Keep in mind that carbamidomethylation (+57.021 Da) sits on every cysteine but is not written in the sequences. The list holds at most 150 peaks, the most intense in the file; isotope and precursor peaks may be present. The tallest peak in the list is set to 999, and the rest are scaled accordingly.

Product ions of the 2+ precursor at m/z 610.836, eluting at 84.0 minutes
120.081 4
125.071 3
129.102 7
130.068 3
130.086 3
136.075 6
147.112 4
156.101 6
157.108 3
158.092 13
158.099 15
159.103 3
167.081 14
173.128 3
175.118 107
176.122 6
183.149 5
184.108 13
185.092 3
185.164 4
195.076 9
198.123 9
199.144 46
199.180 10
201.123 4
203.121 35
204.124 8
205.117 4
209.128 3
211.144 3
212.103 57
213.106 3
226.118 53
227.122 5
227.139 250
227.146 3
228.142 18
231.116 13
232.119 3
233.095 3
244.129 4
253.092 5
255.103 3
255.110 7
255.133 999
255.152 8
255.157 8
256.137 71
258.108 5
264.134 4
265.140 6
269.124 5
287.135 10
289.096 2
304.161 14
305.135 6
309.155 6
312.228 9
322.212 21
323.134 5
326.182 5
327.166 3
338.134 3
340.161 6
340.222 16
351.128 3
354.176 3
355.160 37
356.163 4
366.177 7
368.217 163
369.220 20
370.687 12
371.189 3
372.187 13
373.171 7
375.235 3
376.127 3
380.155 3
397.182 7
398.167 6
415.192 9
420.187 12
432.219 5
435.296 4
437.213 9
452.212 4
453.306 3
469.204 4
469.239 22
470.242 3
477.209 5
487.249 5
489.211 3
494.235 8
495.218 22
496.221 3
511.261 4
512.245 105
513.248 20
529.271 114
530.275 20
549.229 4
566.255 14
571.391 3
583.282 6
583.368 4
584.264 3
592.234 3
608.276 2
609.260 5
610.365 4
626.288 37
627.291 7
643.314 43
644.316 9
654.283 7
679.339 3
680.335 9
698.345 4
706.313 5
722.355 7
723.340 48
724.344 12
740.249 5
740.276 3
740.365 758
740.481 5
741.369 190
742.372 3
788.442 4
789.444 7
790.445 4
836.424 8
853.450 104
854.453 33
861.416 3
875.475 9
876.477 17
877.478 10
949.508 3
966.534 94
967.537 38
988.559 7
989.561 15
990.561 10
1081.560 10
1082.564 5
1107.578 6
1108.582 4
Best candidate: [Delta:H(2)C(2)]-IDIIPNPQER
Estimated probability: 85%
Runners-up: something unlisted (prob. 15%)
Calculated monoisotopic mass: 1219.6561 Da; Intensity explained: 85%; Bond coverage: 9 of 9; Order not shown by the fragments: none
Interpreted peaks: 157.11 [y(1)-H2O]; 158.09 [y(1)-NH3]; 175.12 [y(1)]; 176.12 [y(1)+i]; 183.15 [int IP-CO]; 184.11 [int PN-CO]; 198.12 [int PQ-CO]; 211.14 [int IP]; 212.10 [int PN]; 213.11 [int PN+i]; 226.12 [int PQ]; 227.12 [int PQ+i]; 227.14 [a(2)]; 228.14 [a(2)+i]; 255.13 [b(2)]; 256.14 [b(2)+i]; 258.11 [int QE]; 287.14 [y(2)-NH3]; 304.16 [y(2)]; 309.16 [int PNP]; 340.16 [int NPQ]; 340.22 [a(3)]; 355.16 [int PQE]; 356.16 [int PQE+i]; 368.22 [b(3)]; 369.22 [b(3)+i]; 370.69 [y(6)²⁺]; 371.19 [y(6)²⁺+i]; 415.19 [y(3)-NH3]; 432.22 [y(3)]; 437.21 [int PNPQ]; 469.20 [int NPQE]; 511.26 [y(4)-H2O]; 512.25 [y(4)-NH3]; 513.25 [y(4)-NH3+i]; 529.27 [y(4)]; 530.28 [y(4)+i]; 566.26 [int PNPQE]; 626.29 [y(5)-NH3]; 627.29 [y(5)-NH3+i]; 643.31 [y(5)]; 644.32 [y(5)+i]; 722.36 [y(6)-H2O]; 723.34 [y(6)-NH3]; 724.34 [y(6)-NH3+i]; 740.37 [y(6)]; 741.37 [y(6)+i]; 742.37 [y(6)+2i]; 789.44 [b(7)]; 790.45 [b(7)+i]; 836.42 [y(7)-NH3]; 853.45 [y(7)]; 854.45 [y(7)+i]; 949.51 [y(8)-NH3]; 966.53 [y(8)]; 967.54 [y(8)+i]; 1081.56 [y(9)]; 1082.56 [y(9)+i]

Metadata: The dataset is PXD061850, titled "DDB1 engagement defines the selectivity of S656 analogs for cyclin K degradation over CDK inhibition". Sample origin: Homo sapiens. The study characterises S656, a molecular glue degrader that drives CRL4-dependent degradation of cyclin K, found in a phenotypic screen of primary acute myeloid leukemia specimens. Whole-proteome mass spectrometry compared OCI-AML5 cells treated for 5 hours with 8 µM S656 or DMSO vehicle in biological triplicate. The sample: strain: OCI-AML5; material: cells. Proteolytic enzyme: trypsin. Which instrument and fragmentation? Q Exactive HF and HCD.